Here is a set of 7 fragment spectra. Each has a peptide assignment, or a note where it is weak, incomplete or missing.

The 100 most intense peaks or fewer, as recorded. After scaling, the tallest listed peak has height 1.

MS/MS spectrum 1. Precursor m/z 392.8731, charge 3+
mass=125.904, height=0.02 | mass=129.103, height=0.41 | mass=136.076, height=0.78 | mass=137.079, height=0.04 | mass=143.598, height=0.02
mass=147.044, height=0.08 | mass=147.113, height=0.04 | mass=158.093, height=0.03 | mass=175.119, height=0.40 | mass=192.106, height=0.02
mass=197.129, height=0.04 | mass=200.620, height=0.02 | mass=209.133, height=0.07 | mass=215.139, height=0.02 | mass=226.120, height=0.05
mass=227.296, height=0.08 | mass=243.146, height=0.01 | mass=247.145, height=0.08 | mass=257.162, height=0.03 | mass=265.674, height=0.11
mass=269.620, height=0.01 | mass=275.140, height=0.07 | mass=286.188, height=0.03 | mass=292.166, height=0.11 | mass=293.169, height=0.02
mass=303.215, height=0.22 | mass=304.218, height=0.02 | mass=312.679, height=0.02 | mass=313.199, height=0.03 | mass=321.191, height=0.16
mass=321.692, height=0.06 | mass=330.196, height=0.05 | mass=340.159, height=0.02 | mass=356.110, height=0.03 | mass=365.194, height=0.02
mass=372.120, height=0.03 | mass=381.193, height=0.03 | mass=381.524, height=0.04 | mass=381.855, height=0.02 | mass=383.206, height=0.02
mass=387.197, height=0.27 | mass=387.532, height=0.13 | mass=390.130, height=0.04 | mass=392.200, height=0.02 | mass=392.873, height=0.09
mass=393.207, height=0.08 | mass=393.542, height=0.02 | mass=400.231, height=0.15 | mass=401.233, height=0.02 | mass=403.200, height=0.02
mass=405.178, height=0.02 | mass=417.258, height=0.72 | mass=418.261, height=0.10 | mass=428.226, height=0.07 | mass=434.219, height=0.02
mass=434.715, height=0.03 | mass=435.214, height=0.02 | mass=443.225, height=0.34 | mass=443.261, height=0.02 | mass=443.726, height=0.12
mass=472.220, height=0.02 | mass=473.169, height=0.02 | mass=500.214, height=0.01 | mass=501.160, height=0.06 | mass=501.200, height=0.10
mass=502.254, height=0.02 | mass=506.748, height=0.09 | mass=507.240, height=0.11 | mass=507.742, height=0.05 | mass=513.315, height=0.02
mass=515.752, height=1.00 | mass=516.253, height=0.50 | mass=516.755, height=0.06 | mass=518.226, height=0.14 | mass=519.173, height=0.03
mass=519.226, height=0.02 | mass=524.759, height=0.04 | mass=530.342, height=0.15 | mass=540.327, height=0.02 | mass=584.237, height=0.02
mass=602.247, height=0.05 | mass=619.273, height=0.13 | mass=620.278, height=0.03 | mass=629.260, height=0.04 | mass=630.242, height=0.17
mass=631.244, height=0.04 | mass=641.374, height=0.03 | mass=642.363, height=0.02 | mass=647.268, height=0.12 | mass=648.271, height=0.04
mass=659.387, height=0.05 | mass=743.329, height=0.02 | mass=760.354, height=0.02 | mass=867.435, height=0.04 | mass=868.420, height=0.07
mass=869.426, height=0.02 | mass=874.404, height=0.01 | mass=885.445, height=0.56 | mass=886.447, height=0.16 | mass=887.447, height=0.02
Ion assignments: 175.12 = y1 +R | 303.22 = y2 +K | 417.26 = y3 +N | 209.13 = y3++ | 530.34 = y4 +I | 265.67 = y4++ | 659.39 = y5 +E | 330.20 = y5++ | 885.45 = y7 +ED(-18.01) | 443.23 = y7++ | 524.76 = y8++ +Y | 292.17 = b2 +KY | 518.23 = b4 +ED(-18.01) | 647.27 = b5 +E | 760.35 = b6 +I | 874.40 = b7 +N | 158.09 = y1-NH3 | 286.19 = y2-NH3 | 143.60 = y2-NH3++ | 400.23 = y3-NH3 | 200.62 = y3-NH3++ | 513.32 = y4-NH3 | 257.16 = y4-NH3++ | 641.37 = y5-H2O | 642.36 = y5-NH3 | 321.19 = y5-H2O++ | 867.44 = y7-H2O | 868.42 = y7-NH3 | 434.22 = y7-H2O++ | 434.72 = y7-NH3++ | 515.75 = y8-H2O++ | 275.14 = b2-NH3 | 403.20 = b3-H2O | 500.21 = b4-H2O | 501.20 = b4-NH3 | 629.26 = b5-H2O | 630.24 = b5-NH3 | 743.33 = b6-NH3 | 619.27 = a5 | 387.20 = precursor-NH3+++ | 392.87 = precursor+++ | 243.15 = int. NK | 356.11 = int. ED(-18.01)E | 372.12 = int. YED(-18.01)-H2O | 390.13 = int. YED(-18.01) | 519.17 = int. YED(-18.01)E | 136.08 = Y immonium | 137.08 = Y immonium 13C | 293.17 = b2 13C | 304.22 = y2 13C | 321.69 = y5-H2O++ 13C | 387.53 = precursor-NH3+++ 13C | 393.21 = precursor+++ 13C | 393.54 = precursor+++ 13C2 | 401.23 = y3-NH3 13C | 418.26 = y3 13C | 435.21 = y7-NH3++ 13C | 443.73 = y7++ 13C | 516.25 = y8-H2O++ 13C | 516.76 = y8-H2O++ 13C2 | 519.23 = b4 13C | 620.28 = a5 13C | 631.24 = b5-NH3 13C | 648.27 = b5 13C | 869.43 = y7-NH3 13C | 886.45 = y7 13C | 887.45 = y7 13C2
Candidate sequences:
1. KYED(-18.01)EINKR (0.55)
2. KYE(-18.01)DEINKR (0.30)

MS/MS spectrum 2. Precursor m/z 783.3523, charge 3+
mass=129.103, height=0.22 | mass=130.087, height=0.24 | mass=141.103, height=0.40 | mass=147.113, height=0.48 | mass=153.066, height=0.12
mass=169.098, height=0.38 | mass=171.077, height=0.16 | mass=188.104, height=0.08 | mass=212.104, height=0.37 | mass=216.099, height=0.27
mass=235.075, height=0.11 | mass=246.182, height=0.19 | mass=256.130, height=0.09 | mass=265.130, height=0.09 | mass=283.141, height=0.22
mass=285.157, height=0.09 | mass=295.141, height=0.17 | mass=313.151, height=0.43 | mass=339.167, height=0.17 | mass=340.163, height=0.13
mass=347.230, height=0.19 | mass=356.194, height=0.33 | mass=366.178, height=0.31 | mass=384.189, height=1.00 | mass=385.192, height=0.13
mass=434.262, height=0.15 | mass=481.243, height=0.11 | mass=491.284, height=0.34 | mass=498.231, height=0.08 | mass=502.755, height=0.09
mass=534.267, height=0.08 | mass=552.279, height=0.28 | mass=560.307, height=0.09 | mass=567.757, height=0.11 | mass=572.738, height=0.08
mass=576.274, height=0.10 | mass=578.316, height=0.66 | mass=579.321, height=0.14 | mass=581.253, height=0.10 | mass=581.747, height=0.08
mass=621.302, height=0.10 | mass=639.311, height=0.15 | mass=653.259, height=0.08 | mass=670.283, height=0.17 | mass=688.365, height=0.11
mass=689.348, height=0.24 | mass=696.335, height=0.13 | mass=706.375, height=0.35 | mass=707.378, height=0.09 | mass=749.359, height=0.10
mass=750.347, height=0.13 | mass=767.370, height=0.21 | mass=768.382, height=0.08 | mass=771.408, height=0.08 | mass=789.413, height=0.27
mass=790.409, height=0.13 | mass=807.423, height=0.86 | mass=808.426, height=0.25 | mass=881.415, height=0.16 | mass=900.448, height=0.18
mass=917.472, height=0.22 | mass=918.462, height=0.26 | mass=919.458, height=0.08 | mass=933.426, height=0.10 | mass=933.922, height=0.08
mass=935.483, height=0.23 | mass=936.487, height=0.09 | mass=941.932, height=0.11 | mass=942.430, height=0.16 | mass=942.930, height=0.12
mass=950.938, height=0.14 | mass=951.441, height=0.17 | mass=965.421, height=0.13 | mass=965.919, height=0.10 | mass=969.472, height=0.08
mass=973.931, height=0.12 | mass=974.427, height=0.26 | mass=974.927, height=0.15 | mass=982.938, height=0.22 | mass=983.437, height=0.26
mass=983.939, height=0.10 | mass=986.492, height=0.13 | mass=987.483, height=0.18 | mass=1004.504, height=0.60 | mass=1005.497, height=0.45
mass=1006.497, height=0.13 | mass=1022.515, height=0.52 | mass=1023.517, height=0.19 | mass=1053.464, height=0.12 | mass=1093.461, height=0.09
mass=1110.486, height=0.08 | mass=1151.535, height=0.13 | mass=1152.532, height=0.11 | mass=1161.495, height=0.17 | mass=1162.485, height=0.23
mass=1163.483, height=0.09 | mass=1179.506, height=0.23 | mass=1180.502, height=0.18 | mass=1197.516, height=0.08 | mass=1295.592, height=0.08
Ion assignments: -
Candidate sequences: no reliable match

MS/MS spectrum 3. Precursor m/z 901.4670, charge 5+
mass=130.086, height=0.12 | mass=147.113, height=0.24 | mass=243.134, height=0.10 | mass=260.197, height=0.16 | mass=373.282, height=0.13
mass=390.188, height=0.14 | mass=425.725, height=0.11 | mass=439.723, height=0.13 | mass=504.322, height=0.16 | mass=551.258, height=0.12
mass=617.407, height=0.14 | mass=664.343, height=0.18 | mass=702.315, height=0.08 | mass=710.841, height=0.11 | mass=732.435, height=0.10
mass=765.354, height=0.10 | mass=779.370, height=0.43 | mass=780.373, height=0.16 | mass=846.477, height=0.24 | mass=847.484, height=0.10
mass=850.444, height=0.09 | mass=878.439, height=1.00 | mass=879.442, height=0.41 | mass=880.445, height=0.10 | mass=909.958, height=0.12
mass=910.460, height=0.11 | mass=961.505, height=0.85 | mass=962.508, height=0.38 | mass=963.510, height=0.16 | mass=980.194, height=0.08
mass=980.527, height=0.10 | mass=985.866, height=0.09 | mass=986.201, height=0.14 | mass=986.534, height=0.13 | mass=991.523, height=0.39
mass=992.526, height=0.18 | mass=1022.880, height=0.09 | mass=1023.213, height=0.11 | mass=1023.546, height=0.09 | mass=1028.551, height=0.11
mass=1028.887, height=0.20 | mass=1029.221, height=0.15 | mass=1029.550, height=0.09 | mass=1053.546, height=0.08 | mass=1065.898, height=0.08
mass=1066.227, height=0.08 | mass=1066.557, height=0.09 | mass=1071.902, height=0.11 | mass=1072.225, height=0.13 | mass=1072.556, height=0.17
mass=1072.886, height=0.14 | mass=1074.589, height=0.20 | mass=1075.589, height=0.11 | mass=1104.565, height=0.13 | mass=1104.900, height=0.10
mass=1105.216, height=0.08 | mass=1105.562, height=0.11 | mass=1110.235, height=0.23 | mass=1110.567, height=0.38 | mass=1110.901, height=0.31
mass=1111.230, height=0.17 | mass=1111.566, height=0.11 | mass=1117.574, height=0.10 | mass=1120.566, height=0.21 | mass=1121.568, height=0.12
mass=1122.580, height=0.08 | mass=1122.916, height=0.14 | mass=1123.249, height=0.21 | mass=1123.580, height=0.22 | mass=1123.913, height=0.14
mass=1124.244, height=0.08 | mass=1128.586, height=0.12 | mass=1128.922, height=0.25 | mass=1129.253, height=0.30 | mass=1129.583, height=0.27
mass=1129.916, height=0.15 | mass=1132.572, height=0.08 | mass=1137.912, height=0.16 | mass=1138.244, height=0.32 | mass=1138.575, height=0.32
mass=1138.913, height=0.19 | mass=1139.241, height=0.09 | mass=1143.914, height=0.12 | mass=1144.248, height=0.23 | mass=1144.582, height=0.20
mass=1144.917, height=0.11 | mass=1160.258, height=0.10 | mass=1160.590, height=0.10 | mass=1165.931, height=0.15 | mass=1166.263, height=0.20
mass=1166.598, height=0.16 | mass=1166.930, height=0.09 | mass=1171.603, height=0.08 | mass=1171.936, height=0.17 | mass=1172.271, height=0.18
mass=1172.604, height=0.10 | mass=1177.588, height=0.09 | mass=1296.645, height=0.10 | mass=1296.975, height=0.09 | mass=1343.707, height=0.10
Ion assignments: 147.11 = y1 +K | 260.20 = y2 +I | 373.28 = y3 +L | 504.32 = y4 +M | 617.41 = y5 +I | 732.44 = y6 +D | 846.48 = y7 +N | 961.51 = y8 +D | 1074.59 = y9 +L | 909.96 = y16++ | 985.87 = y26+++ | 1028.55 = y27+++ +Q | 1128.59 = y30+++ +GNE | 1171.60 = y31+++ +E | 551.26 = b5 | 664.34 = b6 +I | 779.37 = b7 +D | 390.19 = b7++ | 878.44 = b8 +V | 439.72 = b8++ | 991.52 = b9 +L | 1120.57 = b10 +E | 1177.59 = b11 +G | 710.84 = b13++ +NE | 1110.24 = b30+++ | 1143.91 = b31+++ +T | 130.09 = y1-NH3 | 850.44 = a8 | 243.13 = int. LE | 780.37 = b7 13C | 847.48 = y7 13C | 879.44 = b8 13C | 880.45 = b8 13C2 | 910.46 = y16++ 13C | 962.51 = y8 13C | 963.51 = y8 13C2 | 986.20 = y26+++ 13C | 986.53 = y26+++ 13C2 | 992.53 = b9 13C | 1028.89 = y27+++ 13C | 1029.22 = y27+++ 13C2 | 1029.55 = y27+++ 13C3 | 1075.59 = y9 13C | 1110.57 = b30+++ 13C | 1110.90 = b30+++ 13C2 | 1111.23 = b30+++ 13C3 | 1121.57 = b10 13C | 1122.58 = b10 13C2 | 1128.92 = y30+++ 13C | 1129.25 = y30+++ 13C2 | 1129.58 = y30+++ 13C3 | 1144.25 = b31+++ 13C | 1144.58 = b31+++ 13C2 | 1144.92 = b31+++ 13C3 | 1171.94 = y31+++ 13C | 1172.27 = y31+++ 13C2 | 1172.60 = y31+++ 13C3
Candidate sequences:
1. LGEHNIDVLEGNEQFINAAK(+28.03)IITHPNFNGNTLDNDIMLIK (0.75)
2. other (0.25)

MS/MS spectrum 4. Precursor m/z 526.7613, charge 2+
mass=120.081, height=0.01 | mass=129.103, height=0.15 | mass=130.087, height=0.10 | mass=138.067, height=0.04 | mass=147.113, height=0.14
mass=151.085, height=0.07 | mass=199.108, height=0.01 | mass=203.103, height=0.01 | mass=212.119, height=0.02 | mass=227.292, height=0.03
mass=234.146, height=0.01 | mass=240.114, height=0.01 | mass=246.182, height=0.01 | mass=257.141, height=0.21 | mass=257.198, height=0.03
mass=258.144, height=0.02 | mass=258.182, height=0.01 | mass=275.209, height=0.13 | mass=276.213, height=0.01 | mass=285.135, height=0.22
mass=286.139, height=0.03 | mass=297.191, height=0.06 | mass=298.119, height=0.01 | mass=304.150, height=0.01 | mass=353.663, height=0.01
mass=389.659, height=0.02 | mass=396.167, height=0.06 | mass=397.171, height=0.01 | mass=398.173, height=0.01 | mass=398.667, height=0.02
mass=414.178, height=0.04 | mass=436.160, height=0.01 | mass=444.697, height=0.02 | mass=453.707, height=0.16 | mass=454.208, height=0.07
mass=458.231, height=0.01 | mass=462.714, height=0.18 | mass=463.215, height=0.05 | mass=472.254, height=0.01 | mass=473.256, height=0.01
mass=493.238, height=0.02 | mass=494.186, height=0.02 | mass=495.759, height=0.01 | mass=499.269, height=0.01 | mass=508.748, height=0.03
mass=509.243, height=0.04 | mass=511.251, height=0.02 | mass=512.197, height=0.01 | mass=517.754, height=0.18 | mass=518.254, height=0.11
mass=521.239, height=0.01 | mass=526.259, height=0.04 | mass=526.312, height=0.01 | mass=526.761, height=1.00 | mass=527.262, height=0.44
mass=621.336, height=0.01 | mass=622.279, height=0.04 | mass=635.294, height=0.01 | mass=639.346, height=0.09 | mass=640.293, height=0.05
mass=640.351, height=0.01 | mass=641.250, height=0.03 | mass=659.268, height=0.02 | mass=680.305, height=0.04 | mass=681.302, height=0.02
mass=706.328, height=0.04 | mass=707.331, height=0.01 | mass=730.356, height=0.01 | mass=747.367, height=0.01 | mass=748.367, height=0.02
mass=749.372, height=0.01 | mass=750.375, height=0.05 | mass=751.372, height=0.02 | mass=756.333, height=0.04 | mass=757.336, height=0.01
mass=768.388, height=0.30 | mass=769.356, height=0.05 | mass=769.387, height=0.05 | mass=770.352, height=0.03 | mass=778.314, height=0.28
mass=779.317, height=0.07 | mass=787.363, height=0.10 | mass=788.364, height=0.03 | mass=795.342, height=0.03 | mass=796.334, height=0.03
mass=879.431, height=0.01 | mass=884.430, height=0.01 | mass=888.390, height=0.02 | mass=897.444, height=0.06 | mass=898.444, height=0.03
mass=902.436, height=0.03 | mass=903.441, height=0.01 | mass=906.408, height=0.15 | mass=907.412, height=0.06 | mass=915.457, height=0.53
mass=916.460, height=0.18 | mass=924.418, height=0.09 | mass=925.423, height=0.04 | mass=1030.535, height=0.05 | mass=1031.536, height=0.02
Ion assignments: 147.11 = y1 +K | 275.21 = y2 +K | 639.35 = y6 | 768.39 = y7 +E | 915.46 = y8 +F | 458.23 = y8++ | 285.14 = b2 +HF | 414.18 = b3 +E | 778.31 = b7 | 389.66 = b7++ | 906.41 = b8 +K | 453.71 = b8++ | 129.10 = y1-H2O | 130.09 = y1-NH3 | 257.20 = y2-H2O | 258.18 = y2-NH3 | 621.34 = y6-H2O | 750.38 = y7-H2O | 897.44 = y8-H2O | 396.17 = b3-H2O | 257.14 = a2 | 517.75 = precursor-H2O++ | 526.76 = precursor++ | 120.08 = F immonium | 258.14 = a2 13C | 276.21 = y2 13C | 286.14 = b2 13C | 397.17 = b3-H2O 13C | 454.21 = b8++ 13C | 518.25 = precursor-H2O++ 13C | 527.26 = precursor++ 13C | 640.35 = y6 13C | 769.39 = y7 13C | 779.32 = b7 13C | 898.44 = y8-H2O 13C | 907.41 = b8 13C | 916.46 = y8 13C
Candidate sequences:
1. HFEIGGDKK + a sodium ion in place of a proton (+21.982 Da) (site open) (0.90)

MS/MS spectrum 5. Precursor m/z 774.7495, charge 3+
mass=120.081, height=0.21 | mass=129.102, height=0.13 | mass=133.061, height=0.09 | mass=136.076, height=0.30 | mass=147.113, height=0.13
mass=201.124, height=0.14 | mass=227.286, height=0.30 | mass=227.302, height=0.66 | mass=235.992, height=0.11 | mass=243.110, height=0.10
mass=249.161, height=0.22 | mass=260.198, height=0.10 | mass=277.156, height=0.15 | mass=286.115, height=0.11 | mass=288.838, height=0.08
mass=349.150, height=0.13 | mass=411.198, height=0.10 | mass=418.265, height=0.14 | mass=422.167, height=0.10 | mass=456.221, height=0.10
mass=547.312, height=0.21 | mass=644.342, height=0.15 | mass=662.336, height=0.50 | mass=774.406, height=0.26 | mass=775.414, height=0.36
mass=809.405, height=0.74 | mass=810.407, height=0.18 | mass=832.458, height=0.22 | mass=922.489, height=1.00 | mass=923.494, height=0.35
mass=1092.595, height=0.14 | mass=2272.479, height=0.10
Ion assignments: 147.11 = y1 +K | 260.20 = y2 +L | 418.27 = y4 +SA | 547.31 = y5 +E | 662.34 = y6 +N(+0.98) | 809.41 = y7 +F | 922.49 = y8 +L | 1092.60 = y10 +GI | 277.16 = b2 +IY | 832.46 = b8 | 129.10 = y1-H2O | 201.12 = y4-NH3++ | 644.34 = b6-H2O | 249.16 = a2 | 286.12 = int. GNN | 349.15 = int. YGQ | 120.08 = F immonium | 136.08 = Y immonium | 810.41 = y7 13C | 923.49 = y8 13C
Candidate sequences:
1. IYGQTVGIIGNNGILFN(+0.98)ESALK (0.90)
Elemental formula: C105H168N26O33

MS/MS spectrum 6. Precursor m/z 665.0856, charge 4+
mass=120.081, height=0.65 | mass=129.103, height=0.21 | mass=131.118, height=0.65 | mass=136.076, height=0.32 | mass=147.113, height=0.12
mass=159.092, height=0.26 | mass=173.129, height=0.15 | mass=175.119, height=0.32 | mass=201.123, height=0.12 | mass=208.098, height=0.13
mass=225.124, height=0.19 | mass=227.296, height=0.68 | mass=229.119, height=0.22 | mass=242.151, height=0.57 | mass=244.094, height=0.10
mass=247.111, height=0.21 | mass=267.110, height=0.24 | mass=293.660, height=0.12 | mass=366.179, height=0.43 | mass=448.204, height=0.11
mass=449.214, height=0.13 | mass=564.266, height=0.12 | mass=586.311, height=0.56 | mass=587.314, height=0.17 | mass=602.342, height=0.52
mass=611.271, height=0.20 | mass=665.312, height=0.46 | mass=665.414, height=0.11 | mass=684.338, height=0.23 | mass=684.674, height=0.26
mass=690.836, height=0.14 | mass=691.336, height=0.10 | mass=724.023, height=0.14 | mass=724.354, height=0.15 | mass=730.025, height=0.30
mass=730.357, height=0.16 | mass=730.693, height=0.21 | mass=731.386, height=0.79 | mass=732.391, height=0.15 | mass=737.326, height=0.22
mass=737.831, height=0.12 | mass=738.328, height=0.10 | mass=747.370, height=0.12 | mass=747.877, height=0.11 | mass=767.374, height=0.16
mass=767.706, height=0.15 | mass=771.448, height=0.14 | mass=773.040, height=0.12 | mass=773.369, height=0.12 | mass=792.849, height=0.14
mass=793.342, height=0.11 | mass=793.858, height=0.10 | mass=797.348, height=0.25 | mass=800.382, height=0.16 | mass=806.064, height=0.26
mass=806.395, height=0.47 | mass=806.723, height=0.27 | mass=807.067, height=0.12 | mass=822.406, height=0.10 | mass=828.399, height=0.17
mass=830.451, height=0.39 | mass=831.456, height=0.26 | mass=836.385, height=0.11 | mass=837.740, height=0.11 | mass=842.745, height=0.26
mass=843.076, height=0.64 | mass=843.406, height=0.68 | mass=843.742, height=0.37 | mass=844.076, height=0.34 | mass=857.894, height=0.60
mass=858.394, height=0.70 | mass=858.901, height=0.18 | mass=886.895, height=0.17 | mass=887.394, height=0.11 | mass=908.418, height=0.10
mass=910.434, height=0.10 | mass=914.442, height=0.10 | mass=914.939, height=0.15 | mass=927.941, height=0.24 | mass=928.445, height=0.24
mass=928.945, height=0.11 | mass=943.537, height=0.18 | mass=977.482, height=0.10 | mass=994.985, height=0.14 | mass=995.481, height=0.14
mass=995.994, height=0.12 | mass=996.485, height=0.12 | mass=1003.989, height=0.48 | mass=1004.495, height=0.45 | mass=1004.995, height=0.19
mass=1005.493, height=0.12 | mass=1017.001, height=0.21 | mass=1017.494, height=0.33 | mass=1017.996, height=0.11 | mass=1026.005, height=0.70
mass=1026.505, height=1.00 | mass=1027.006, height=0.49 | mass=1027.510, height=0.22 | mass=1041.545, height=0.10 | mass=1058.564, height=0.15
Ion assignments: -
Candidate sequences: no peptide assigned

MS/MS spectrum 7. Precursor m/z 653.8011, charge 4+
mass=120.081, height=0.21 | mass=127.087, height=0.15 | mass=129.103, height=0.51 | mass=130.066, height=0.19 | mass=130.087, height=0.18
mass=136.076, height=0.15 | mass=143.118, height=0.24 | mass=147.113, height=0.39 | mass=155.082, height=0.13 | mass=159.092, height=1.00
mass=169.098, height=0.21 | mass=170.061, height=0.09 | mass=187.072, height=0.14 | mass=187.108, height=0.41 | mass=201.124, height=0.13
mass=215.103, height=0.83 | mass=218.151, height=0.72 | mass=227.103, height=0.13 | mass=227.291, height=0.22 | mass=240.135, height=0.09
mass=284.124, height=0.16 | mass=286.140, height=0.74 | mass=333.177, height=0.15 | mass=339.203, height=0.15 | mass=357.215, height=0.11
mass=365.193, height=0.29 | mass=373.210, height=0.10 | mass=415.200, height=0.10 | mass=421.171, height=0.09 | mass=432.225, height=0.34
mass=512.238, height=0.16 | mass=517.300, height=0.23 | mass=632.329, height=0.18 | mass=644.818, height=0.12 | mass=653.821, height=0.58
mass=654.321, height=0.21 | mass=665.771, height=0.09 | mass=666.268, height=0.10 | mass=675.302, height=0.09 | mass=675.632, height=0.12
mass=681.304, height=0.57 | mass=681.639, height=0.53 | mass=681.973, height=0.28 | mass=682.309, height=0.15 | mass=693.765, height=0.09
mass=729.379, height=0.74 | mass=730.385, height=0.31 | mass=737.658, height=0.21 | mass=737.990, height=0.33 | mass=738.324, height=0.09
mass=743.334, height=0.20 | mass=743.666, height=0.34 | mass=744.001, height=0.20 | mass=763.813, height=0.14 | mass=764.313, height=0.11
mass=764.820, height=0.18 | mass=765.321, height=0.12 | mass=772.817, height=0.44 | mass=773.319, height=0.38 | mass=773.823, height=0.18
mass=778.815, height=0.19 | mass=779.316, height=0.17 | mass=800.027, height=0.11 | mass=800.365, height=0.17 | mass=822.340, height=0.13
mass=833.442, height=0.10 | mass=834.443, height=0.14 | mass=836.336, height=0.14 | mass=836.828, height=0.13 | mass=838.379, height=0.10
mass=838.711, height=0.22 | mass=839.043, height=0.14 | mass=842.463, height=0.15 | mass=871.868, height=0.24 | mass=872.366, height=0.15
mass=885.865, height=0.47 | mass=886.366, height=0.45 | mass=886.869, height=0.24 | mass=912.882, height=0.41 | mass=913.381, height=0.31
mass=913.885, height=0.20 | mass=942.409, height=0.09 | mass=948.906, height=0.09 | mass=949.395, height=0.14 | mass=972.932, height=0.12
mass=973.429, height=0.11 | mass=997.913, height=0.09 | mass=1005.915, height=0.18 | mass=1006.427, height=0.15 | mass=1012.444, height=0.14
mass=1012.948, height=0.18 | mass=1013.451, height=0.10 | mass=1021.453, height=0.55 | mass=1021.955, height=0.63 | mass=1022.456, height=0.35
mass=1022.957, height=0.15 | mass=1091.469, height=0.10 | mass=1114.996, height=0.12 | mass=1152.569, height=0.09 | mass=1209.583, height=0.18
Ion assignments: 147.11 = y1 +K | 218.15 = y2 +A | 333.18 = y3 +D | 517.30 = y5 +AL | 632.33 = y6 +D | 729.38 = y7 +P | 365.19 = y7++ | 842.46 = y8 +L | 675.30 = y12++ | 972.93 = y18++ | 1021.45 = y19++ +P | 681.30 = y19+++ | 743.33 = y20+++ +W | 800.03 = y22+++ +AV | 838.38 = y23+++ +D | 215.10 = b2 +VD | 286.14 = b3 +A | 772.82 = b14++ | 885.87 = b16++ +PE | 942.41 = b17++ +L | 129.10 = y1-H2O | 130.09 = y1-NH3 | 201.12 = y2-NH3 | 1012.44 = y19-H2O++ | 763.81 = b14-H2O++ | 187.11 = a2 | 127.09 = int. PG-CO | 155.08 = int. PG | 187.07 = int. DA | 227.10 = int. PE | 284.12 = int. PDA | 512.24 = int. PDALD | 159.09 = W immonium | 681.64 = y19+++ 13C | 681.97 = y19+++ 13C2 | 682.31 = y19+++ 13C3 | 730.39 = y7 13C | 743.67 = y20+++ 13C | 744.00 = y20+++ 13C2 | 764.31 = b14-H2O++ 13C | 764.82 = b14-H2O++ 13C2 | 765.32 = b14-H2O++ 13C3 | 773.32 = b14++ 13C | 773.82 = b14++ 13C2 | 800.37 = y22+++ 13C | 838.71 = y23+++ 13C | 839.04 = y23+++ 13C2 | 886.37 = b16++ 13C | 886.87 = b16++ 13C2 | 973.43 = y18++ 13C | 1012.95 = y19-H2O++ 13C | 1013.45 = y19-H2O++ 13C2 | 1021.96 = y19++ 13C | 1022.46 = y19++ 13C2 | 1022.96 = y19++ 13C3
Candidate sequences:
1. VDAVWPGWGHASENPELPDALDAK with a potassium ion in place of a proton (+37.956 Da); the site is not settled (0.90)

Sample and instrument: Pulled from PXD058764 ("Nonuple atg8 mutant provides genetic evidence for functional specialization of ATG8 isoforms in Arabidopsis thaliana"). Sample from Arabidopsis thaliana. Sample details: strain: Col-0; material: seedlings, 7-day-old; extract: streptavidin pull-down of biotinylated proteins, on-bead trypsin digest. Digestion enzyme: trypsin. Acquired on Orbitrap Exploris 480 with HCD.